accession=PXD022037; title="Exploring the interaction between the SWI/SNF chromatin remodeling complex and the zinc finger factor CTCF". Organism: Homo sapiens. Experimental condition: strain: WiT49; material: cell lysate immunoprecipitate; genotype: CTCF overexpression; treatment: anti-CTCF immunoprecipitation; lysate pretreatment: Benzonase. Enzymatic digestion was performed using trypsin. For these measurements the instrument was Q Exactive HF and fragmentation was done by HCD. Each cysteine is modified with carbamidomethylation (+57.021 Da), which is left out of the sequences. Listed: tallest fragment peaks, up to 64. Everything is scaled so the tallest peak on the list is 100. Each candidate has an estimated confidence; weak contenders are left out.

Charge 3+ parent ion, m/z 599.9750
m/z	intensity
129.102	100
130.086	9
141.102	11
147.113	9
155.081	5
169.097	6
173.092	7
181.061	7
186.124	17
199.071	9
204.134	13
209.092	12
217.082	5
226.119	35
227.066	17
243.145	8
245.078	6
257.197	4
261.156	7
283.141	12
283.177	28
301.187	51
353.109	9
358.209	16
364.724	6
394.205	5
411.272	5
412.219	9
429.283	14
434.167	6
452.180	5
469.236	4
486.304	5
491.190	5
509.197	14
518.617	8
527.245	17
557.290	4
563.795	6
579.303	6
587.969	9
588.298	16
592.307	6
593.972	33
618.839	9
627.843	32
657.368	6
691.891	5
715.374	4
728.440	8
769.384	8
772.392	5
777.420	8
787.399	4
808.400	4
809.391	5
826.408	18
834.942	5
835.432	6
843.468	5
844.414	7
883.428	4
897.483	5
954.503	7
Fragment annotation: no ion series assigned
Proposed peptide: no peptide assigned
Neutral mass: 1796.903 Da